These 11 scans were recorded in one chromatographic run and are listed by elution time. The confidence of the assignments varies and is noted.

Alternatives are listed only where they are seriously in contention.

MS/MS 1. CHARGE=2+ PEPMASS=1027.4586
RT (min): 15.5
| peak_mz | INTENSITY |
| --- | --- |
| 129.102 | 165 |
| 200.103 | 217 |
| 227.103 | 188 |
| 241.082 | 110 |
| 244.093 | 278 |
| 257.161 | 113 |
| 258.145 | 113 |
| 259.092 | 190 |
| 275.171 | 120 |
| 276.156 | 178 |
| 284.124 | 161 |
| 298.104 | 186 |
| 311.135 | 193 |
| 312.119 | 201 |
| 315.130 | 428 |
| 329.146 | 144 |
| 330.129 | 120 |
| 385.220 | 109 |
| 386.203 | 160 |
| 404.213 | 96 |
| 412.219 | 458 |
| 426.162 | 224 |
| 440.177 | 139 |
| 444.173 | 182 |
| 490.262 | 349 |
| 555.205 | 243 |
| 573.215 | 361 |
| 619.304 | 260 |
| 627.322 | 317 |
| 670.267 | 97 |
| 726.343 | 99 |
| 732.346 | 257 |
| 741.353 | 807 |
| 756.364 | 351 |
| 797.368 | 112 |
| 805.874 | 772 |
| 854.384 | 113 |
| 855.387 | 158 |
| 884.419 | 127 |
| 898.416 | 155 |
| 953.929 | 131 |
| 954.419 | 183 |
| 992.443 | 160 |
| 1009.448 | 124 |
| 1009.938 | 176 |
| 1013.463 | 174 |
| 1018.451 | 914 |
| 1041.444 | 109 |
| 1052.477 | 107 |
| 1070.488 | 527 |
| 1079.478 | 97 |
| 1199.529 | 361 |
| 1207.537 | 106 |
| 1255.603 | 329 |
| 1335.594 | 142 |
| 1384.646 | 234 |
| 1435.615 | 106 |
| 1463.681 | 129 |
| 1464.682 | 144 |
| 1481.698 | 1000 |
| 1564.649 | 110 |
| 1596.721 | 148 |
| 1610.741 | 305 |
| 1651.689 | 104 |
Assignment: EEAQDPEGKGEQEHSQQK
Confidence in the match: 99%
Not ruled out: n/a
Mass error: +2.0 ppm; Share of listed intensity explained: 76%; Bonds covered: 14 of 17; Source protein: Chromogranin-A (CHGA, P10645); Organism: Homo sapiens
Peaks accounted for:
| m/z | ion |
|---|---|
| 129.102 | y1-H2O |
| 200.103 | int(AQ) |
| 227.103 | int(PE) |
| 241.082 | b2-H2O |
| 244.093 | int(QD) |
| 257.161 | y2-H2O |
| 258.145 | y2-NH3 |
| 259.092 | b2 |
| 275.171 | y2 |
| 284.124 | int(PEG) |
| 311.135 | int(EAQ-H2O) |
| 312.119 | b3-H2O |
| 315.130 | int(AQD) |
| 329.146 | int(EAQ) |
| 330.129 | b3 |
| 385.220 | y3-H2O |
| 386.203 | y3-NH3 |
| 412.219 | int(PEGK) |
| 440.177 | b4-H2O |
| 444.173 | int(EAQD) |
| 490.262 | y4 |
| 555.205 | b5-H2O |
| 573.215 | b5 |
| 619.304 | y11-H2O(2+) |
| 627.322 | y5 |
| 670.267 | b6 |
| 732.346 | y13-H2O(2+) |
| 741.353 | y13(2+) |
| 756.364 | y6 |
| 854.384 | y15-NH3(2+) |
| 884.419 | y7 |
| 898.416 | y16(2+) |
| 953.929 | y17-H2O(2+) |
| 1013.463 | y8 |
| 1018.451 | parent-H2O(2+) |
| 1041.444 | b10 |
| 1052.477 | y9-H2O |
| 1070.488 | y9 |
| 1255.603 | y11 |
| 1384.646 | y12 |
| 1463.681 | y13-H2O |
| 1464.682 | y13-NH3 |
| 1481.698 | y13 |
| 1564.649 | b14 |
| 1596.721 | y14 |
| 1651.689 | b15 |

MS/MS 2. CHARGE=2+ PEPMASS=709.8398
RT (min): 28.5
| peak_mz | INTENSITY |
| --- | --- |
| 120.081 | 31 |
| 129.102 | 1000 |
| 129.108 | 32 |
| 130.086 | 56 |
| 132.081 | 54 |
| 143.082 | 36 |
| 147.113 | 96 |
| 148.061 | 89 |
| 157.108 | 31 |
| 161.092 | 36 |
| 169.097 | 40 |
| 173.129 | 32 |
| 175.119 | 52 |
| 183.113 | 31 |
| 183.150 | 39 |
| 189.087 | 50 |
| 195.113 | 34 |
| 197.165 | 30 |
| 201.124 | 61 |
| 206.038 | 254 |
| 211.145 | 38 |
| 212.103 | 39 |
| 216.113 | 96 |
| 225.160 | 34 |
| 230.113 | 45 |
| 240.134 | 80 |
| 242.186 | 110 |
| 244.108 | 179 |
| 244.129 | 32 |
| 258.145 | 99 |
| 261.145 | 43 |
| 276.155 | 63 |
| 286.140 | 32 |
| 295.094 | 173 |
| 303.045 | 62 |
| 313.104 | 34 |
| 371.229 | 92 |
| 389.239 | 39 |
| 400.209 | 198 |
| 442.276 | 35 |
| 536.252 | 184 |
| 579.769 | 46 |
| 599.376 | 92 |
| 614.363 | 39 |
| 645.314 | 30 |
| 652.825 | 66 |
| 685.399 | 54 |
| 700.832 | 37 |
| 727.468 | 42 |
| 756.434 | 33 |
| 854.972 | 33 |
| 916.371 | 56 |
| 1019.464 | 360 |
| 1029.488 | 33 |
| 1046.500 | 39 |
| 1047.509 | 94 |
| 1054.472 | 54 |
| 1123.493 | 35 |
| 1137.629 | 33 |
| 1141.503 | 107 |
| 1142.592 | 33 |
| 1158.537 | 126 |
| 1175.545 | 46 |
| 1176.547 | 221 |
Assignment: GWRPSSREDSLE
Confidence in the match: 75%
Not ruled out: n/a
Peaks accounted for:
| m/z | ion |
|---|---|
| 148.061 | y1 |
| 216.113 | a2 |
| 244.108 | b2 |
| 261.145 | y2 |
| 400.209 | b3 |
| 536.252 | b9(2+) |
| 579.769 | b10(2+) |
| 700.832 | parent-H2O(2+) |
| 1019.464 | y9 |
| 1054.472 | b9-NH3 |
| 1141.503 | b10-NH3 |
| 1158.537 | b10 |

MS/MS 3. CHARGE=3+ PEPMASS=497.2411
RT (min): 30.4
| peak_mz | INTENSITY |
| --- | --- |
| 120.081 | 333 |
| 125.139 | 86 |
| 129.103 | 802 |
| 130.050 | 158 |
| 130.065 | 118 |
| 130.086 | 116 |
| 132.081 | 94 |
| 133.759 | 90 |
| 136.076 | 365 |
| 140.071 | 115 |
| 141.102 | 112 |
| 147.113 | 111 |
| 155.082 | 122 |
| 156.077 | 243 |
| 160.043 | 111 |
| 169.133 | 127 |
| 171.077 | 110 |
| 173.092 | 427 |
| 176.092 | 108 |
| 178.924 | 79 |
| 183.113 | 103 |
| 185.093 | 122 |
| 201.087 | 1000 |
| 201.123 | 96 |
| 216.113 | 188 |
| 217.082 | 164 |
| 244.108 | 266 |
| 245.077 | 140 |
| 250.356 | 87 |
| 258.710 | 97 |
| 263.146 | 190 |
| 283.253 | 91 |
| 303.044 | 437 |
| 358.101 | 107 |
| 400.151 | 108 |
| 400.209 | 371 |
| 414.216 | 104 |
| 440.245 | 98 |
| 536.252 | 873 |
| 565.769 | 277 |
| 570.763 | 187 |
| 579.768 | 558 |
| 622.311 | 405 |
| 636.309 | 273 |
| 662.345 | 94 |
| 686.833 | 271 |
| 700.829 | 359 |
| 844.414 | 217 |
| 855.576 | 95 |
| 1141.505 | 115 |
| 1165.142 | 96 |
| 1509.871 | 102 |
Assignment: GWRPSSREDSLEA
Confidence in the match: 99%
Not ruled out: n/a
Mass error: +3.9 ppm; Share of listed intensity explained: 37%; Bonds covered: 7 of 12; Source protein: Chromogranin-A (CHGA, P10645); Organism: Homo sapiens
Peaks accounted for:
| m/z | ion |
|---|---|
| 201.087 | y2-H2O |
| 216.113 | a2 |
| 244.108 | b2 |
| 400.209 | b3 |
| 414.216 | b7(2+) |
| 536.252 | b9(2+) |
| 570.763 | b10-H2O(2+) |
| 579.768 | b10(2+) |
| 636.309 | b11(2+) |
| 700.829 | b12(2+) |
| 1141.505 | b10-NH3 |

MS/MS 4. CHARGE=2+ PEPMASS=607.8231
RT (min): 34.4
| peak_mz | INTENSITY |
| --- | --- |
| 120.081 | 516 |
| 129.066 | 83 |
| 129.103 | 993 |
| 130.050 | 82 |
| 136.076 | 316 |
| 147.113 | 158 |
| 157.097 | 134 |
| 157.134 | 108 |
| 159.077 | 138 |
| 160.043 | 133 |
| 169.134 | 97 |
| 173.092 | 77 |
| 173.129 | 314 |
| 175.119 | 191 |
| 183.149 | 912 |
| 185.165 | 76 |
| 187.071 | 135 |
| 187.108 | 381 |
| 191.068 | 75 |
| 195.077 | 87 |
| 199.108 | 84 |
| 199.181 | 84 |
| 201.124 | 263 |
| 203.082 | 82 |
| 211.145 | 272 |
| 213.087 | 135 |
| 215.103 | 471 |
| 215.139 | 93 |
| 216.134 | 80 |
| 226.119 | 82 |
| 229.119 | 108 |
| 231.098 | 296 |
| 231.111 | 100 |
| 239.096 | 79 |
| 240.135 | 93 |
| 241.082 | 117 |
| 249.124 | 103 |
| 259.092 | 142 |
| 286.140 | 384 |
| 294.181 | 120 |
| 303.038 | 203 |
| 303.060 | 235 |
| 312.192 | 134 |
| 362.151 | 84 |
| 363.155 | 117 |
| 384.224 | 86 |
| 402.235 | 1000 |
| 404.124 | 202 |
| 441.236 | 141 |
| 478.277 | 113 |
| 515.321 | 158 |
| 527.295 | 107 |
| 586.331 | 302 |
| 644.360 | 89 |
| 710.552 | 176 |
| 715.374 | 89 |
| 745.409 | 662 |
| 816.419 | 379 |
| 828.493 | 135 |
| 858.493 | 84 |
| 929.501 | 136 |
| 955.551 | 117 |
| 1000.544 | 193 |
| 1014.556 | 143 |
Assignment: DVALTEPNSLR
Confidence in the match: 99%
Not ruled out: n/a
Mass error: +1.1 ppm; Share of listed intensity explained: 19%; Bonds covered: 6 of 10; Source protein: Procollagen-lysine,2-oxoglutarate 5-dioxygenase 1 (PLOD1, Q02809); Organism: Homo sapiens
Peaks accounted for:
| m/z | ion |
|---|---|
| 175.119 | y1 |
| 187.108 | a2 |
| 215.103 | b2 |
| 286.140 | b3 |
| 586.331 | y5 |
| 715.374 | y6 |
| 816.419 | y7 |
| 929.501 | y8 |
| 1000.544 | y9 |

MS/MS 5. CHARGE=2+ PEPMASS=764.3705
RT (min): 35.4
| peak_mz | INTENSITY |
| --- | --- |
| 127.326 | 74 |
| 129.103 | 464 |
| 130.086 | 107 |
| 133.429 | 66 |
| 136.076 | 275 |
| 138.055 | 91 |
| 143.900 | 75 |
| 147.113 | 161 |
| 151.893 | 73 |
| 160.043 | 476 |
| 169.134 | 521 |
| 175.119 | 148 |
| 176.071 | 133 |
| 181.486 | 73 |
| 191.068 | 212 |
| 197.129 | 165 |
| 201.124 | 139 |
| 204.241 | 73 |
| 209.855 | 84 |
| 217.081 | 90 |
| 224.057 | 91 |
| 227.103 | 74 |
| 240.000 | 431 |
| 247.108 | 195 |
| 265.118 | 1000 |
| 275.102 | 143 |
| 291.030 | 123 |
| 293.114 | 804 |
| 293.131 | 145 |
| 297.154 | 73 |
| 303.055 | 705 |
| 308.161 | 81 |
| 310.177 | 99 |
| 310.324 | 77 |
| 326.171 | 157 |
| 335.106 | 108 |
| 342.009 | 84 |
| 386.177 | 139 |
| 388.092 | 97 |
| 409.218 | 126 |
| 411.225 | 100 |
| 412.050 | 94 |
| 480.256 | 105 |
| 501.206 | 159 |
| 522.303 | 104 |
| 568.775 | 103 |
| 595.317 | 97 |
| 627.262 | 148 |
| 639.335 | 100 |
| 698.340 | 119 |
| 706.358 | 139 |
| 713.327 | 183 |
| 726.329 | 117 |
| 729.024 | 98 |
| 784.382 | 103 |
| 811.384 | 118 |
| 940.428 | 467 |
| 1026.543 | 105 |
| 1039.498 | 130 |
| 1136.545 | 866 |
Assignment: EYVPVEGDEVTYK
Confidence in the match: 99%
Not ruled out: n/a
Mass error: +8.1 ppm; Share of listed intensity explained: 45%; Bonds covered: 9 of 12
Peaks accounted for:
| m/z | ion |
|---|---|
| 129.103 | y1-H2O |
| 130.086 | y1-NH3 |
| 136.076 | Y immonium |
| 147.113 | y1 |
| 265.118 | a2 |
| 275.102 | b2-H2O |
| 293.114 | b2 |
| 308.161 | int(PVE-H2O) |
| 310.177 | y2 |
| 326.171 | int(PVE) |
| 411.225 | y3 |
| 568.775 | y10(2+) |
| 627.262 | int(PVEGDE) |
| 639.335 | y5 |
| 811.384 | y7 |
| 940.428 | y8 |
| 1039.498 | y9 |
| 1136.545 | y10 |

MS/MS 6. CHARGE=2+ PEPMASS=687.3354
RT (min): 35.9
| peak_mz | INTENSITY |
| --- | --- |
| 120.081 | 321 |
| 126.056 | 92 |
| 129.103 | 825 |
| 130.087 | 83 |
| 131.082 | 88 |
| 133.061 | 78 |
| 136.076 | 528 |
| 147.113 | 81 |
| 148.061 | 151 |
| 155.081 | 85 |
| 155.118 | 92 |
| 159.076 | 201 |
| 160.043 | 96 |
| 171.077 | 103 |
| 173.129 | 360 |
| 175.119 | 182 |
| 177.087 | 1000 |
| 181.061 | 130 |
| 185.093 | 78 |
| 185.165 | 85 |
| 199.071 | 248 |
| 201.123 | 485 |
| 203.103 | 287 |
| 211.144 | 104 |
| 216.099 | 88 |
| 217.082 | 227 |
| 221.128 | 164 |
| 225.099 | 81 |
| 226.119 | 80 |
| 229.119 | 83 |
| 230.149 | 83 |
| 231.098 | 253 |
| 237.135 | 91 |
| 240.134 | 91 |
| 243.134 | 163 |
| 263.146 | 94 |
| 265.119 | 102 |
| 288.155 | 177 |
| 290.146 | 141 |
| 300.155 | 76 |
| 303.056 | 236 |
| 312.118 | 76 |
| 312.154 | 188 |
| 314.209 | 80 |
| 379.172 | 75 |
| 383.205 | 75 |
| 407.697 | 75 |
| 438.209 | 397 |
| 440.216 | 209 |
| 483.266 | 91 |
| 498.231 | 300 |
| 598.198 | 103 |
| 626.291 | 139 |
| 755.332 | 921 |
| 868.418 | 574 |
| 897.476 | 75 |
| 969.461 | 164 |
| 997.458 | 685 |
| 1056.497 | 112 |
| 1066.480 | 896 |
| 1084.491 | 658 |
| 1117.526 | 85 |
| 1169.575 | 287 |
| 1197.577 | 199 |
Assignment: RPEDQELESLSA
Confidence in the match: 99%
Not ruled out: n/a
Mass error: +6.7 ppm; Share of listed intensity explained: 45%; Bonds covered: 8 of 11; Source protein: Chromogranin-A (CHGA, P10645); Organism: Homo sapiens
Peaks accounted for:
| m/z | ion |
|---|---|
| 159.076 | y2-H2O |
| 177.087 | y2 |
| 237.135 | b2-NH3 |
| 288.155 | int(SLS) |
| 383.205 | b3 |
| 498.231 | b4 |
| 626.291 | b5 |
| 755.332 | b6 |
| 868.418 | b7 |
| 969.461 | a8 |
| 997.458 | b8 |
| 1056.497 | a9 |
| 1066.480 | b9-H2O |
| 1084.491 | b9 |
| 1169.575 | a10 |
| 1197.577 | b10 |

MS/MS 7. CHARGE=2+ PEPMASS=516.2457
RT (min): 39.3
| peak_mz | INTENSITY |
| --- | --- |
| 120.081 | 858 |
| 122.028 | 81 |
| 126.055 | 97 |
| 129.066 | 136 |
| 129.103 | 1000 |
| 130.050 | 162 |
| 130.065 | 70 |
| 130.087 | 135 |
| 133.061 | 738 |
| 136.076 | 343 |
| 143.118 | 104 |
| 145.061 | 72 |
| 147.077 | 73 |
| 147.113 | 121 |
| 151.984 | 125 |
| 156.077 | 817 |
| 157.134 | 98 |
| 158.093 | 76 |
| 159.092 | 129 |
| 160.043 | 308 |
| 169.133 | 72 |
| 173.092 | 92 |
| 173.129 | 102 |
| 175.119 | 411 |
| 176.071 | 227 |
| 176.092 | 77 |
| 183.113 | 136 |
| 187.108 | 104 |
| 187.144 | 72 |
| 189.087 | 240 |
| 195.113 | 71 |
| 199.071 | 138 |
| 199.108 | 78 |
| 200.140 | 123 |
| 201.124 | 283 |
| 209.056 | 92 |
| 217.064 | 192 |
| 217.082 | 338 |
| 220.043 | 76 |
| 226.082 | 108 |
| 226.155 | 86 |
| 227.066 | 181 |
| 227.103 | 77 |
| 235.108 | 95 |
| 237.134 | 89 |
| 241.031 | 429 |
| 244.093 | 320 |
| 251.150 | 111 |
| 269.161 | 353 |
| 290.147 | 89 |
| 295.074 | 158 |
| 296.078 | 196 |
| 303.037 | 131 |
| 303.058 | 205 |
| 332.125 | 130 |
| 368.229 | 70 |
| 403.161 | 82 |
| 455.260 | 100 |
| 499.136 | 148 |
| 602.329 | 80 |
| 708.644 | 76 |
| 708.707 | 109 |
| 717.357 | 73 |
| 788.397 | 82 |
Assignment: DQADFSVLH
Confidence in the match: 99%
Not ruled out: n/a
Mass error: +4.7 ppm; Share of listed intensity explained: 26%; Bonds covered: 7 of 8; Source protein: Myosin-14 (MYH14, Q7Z406); Organism: Homo sapiens
Peaks accounted for:
| m/z | ion |
|---|---|
| 120.081 | F immonium |
| 156.077 | y1 |
| 226.082 | b2-H2O |
| 227.066 | b2-NH3 |
| 244.093 | b2 |
| 251.150 | y2-H2O |
| 269.161 | y2 |
| 368.229 | y3 |
| 455.260 | y4 |
| 602.329 | y5 |
| 717.357 | y6 |
| 788.397 | y7 |

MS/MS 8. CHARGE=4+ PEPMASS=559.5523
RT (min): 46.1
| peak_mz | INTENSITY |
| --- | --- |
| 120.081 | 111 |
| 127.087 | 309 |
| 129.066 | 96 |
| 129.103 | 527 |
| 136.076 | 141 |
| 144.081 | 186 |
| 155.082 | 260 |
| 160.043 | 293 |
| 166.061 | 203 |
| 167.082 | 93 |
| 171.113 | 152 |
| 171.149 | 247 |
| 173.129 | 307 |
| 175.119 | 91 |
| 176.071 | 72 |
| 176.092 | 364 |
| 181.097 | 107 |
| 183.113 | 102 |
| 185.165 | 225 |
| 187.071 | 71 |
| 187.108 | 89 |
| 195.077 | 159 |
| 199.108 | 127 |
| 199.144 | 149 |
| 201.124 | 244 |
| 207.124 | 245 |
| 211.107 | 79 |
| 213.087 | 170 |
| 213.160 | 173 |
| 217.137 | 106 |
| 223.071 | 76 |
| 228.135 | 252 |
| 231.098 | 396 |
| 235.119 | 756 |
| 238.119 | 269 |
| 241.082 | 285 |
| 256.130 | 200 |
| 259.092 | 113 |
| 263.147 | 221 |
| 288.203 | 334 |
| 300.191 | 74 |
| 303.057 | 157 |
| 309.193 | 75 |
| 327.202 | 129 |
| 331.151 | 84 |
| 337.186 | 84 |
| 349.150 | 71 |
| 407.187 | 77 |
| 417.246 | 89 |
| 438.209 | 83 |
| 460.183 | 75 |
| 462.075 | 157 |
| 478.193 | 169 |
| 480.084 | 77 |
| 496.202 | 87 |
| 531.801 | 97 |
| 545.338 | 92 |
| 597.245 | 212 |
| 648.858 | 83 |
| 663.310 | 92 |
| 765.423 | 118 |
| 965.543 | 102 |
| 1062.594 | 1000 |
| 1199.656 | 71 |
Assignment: EEGPTVVLNPHPSLGYKEIR
Confidence in the match: 99%
Not ruled out: n/a
Mass error: +4.7 ppm; Share of listed intensity explained: 32%; Bonds covered: 10 of 19; Source protein: Chromogranin-A (CHGA, P10645); Organism: Homo sapiens
Peaks accounted for:
| m/z | ion |
|---|---|
| 136.076 | Y immonium |
| 175.119 | y1 |
| 231.098 | a2 |
| 238.119 | int(GPT-H2O) |
| 241.082 | b2-H2O |
| 256.130 | int(GPT) |
| 259.092 | b2 |
| 288.203 | y2 |
| 300.191 | int(TVV) |
| 327.202 | int(VLN) |
| 417.246 | y3 |
| 496.202 | b5-H2O |
| 531.801 | y9(2+) |
| 545.338 | y4 |
| 648.858 | y11(2+) |
| 765.423 | y6 |
| 965.543 | y8 |
| 1062.594 | y9 |
| 1199.656 | y10 |

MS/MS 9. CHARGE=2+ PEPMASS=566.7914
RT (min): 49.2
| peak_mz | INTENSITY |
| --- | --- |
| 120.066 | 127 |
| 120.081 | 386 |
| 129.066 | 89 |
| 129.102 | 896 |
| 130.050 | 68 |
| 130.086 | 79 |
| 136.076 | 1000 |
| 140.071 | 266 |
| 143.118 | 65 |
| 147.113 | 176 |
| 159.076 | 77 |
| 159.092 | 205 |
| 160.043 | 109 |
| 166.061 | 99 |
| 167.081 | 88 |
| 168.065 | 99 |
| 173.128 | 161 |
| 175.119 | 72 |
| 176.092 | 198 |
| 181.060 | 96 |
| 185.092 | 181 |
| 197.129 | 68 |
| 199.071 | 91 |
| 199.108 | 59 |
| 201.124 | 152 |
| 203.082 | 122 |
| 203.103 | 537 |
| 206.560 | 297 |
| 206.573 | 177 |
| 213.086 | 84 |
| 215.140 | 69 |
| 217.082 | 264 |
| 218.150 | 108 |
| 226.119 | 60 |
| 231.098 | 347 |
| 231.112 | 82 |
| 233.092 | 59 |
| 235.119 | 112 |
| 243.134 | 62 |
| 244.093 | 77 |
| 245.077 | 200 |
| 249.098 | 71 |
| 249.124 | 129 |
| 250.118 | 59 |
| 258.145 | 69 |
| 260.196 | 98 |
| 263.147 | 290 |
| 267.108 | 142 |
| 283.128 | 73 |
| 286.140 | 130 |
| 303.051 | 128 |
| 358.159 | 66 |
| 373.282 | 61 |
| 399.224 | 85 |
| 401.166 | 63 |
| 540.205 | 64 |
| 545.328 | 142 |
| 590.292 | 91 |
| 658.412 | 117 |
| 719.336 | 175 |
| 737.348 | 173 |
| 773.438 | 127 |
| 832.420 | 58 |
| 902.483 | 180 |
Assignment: TEEDLGDLLK
Confidence in the match: 99%
Not ruled out: n/a
Mass error: +2.0 ppm; Share of listed intensity explained: 28%; Bonds covered: 7 of 9; Source protein: Endothelial lipase (LIPG, Q9Y5X9); Organism: Homo sapiens
Peaks accounted for:
| m/z | ion |
|---|---|
| 129.102 | y1-H2O |
| 130.086 | y1-NH3 |
| 147.113 | y1 |
| 203.103 | a2 |
| 213.086 | b2-H2O |
| 231.098 | b2 |
| 260.196 | y2 |
| 373.282 | y3 |
| 545.328 | y5 |
| 658.412 | y6 |
| 773.438 | y7 |
| 902.483 | y8 |

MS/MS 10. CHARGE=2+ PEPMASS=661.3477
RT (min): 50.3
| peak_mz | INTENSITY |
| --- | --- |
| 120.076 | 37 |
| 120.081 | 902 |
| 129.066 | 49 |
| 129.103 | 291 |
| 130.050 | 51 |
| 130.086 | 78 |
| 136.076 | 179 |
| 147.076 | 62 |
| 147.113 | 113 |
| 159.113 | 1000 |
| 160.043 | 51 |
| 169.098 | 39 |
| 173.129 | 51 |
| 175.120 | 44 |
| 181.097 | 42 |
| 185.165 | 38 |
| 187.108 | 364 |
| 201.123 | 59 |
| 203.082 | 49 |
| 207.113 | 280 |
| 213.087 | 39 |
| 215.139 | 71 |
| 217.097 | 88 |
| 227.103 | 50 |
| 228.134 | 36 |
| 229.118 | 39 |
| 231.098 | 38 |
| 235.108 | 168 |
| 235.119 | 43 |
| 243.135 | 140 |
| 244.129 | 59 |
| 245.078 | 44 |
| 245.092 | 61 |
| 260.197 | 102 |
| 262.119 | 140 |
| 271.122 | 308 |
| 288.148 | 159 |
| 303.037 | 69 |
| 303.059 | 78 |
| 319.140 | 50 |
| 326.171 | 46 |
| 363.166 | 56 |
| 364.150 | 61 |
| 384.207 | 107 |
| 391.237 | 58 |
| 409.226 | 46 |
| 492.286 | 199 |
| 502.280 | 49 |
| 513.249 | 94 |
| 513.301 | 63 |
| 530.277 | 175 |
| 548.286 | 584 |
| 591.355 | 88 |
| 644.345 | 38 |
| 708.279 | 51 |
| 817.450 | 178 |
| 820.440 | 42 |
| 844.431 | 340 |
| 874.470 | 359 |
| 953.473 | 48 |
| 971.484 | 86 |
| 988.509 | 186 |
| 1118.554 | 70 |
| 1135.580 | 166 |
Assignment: SVFNGPEVTMLK
Confidence in the match: 99%
Not ruled out: n/a
Mass error: +4.6 ppm; Share of listed intensity explained: 54%; Bonds covered: 9 of 11; Source protein: Neutral alpha-glucosidase AB (GANAB, Q14697); Organism: Homo sapiens
Peaks accounted for:
| m/z | ion |
|---|---|
| 120.081 | F immonium |
| 129.103 | y1-H2O |
| 130.086 | y1-NH3 |
| 147.113 | y1 |
| 159.113 | a2 |
| 169.098 | b2-H2O |
| 173.129 | int(VT-CO) |
| 187.108 | b2 |
| 201.123 | int(VT) |
| 227.103 | int(PE) |
| 229.118 | int(EV) |
| 260.197 | y2 |
| 262.119 | int(FN) |
| 319.140 | int(FNG) |
| 326.171 | int(PEV) |
| 391.237 | y3 |
| 409.226 | y7(2+) |
| 492.286 | y4 |
| 591.355 | y5 |
| 817.450 | y7 |
| 874.470 | y8 |
| 971.484 | y9-NH3 |
| 988.509 | y9 |
| 1118.554 | y10-NH3 |
| 1135.580 | y10 |

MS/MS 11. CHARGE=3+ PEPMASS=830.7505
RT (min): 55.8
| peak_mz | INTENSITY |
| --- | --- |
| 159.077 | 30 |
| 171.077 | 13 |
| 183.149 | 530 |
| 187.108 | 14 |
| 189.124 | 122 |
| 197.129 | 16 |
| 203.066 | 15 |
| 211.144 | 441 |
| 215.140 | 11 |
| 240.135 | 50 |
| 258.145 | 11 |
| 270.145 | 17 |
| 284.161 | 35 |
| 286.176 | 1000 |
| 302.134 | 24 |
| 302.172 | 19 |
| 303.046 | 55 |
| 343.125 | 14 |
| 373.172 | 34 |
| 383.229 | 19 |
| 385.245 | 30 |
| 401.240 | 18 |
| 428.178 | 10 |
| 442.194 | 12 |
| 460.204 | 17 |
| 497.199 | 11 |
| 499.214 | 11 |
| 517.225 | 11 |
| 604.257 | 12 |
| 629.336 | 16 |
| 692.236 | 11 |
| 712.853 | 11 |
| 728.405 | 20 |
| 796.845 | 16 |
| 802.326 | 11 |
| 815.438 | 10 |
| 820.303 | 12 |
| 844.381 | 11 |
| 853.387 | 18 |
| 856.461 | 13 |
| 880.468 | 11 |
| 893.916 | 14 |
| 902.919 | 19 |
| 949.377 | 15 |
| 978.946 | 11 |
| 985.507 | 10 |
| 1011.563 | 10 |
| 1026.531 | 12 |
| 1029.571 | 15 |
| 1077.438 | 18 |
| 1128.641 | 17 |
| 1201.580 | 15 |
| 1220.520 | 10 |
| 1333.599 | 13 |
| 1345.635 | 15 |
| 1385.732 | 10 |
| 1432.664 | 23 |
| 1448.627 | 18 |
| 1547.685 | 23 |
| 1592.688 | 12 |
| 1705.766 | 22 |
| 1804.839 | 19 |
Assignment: ASVDSGSSEEQGGSSRALVSTLVPLG
Confidence in the match: 99%
Not ruled out: n/a
Mass error: +2.1 ppm; Share of listed intensity explained: 86%; Bonds covered: 14 of 25; Source protein: Polymeric immunoglobulin receptor (PIGR, P01833); Organism: Homo sapiens
Peaks accounted for:
| m/z | ion |
|---|---|
| 159.077 | b2 |
| 183.149 | int(PL-CO) |
| 187.108 | int(SV) |
| 189.124 | y2 |
| 197.129 | int(VP) |
| 203.066 | int(DS) |
| 211.144 | int(PL) |
| 215.140 | int(TL) |
| 240.135 | b3-H2O |
| 258.145 | b3 |
| 284.161 | int(STL-H2O) |
| 286.176 | y3 |
| 302.134 | int(SVD) |
| 302.172 | int(STL) |
| 373.172 | b4 |
| 385.245 | y4 |
| 401.240 | int(LVST) |
| 442.194 | b5-H2O |
| 460.204 | b5 |
| 499.214 | b6-H2O |
| 517.225 | b6 |
| 604.257 | b7 |
| 796.845 | b17(2+) |
| 802.326 | b9-H2O |
| 844.381 | b18-H2O(2+) |
| 853.387 | b18(2+) |
| 893.916 | b19-H2O(2+) |
| 902.919 | b19(2+) |
| 949.377 | b10 |
| 1077.438 | b11 |
| 1201.580 | y25-NH3(2+) |
| 1592.688 | b17 |
| 1705.766 | b18 |
| 1804.839 | b19 |

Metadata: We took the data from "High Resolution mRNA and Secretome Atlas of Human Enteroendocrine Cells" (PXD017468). The sample comes from Homo sapiens. The sample: material: organoid conditioned medium; treatment: forskolin; dose: 10 µM; time: 24 h secretion after 5 days differentiation; extract: 10 kDa filtrate, endogenous peptides. Digestion enzyme: trypsin. Run on Q Exactive HF, fragmented with HCD.